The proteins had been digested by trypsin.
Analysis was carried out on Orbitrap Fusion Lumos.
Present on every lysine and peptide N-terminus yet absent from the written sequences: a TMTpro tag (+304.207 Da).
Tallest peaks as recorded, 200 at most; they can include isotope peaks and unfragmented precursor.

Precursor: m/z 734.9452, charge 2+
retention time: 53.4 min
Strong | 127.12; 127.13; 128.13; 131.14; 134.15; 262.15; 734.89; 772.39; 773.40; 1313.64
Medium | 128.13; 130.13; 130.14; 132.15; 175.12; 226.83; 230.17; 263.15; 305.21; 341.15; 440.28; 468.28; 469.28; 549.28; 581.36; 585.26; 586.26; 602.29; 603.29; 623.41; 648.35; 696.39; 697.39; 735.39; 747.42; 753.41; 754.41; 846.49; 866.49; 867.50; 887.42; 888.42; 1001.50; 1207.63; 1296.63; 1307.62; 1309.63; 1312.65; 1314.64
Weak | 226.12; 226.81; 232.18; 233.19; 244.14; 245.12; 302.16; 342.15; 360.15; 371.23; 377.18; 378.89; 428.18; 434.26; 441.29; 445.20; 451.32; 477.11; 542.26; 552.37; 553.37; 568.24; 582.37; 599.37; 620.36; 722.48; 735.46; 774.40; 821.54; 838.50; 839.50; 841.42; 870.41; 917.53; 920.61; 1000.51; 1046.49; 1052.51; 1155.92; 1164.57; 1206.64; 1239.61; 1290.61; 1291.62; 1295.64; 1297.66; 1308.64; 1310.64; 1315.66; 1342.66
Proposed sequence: EDVVVATK
Match probability: 90%
Theoretical neutral mass: 1467.8794 Da
Share of listed intensity explained: 31%
Observed mass: 1467.876 Da
Order not shown by the fragments: none
Peaks accounted for: {"127.12": "reporter ion", "127.13": "reporter ion", "128.13": "reporter ion", "128.13": "reporter ion", "130.13": "reporter ion", "130.14": "reporter ion", "131.14": "reporter ion", "132.15": "reporter ion", "134.15": "reporter ion", "305.21": "cleaved tag", "434.26": "b1+", "451.32": "y1+", "549.28": "b2+", "552.37": "y2+", "553.37": "y2+ isotope", "620.36": "a3+", "623.41": "y3+", "648.35": "b3+", "722.48": "y4+", "747.42": "b4+", "821.54": "y5+", "846.49": "b5+", "917.53": "b6+", "920.61": "y6+"}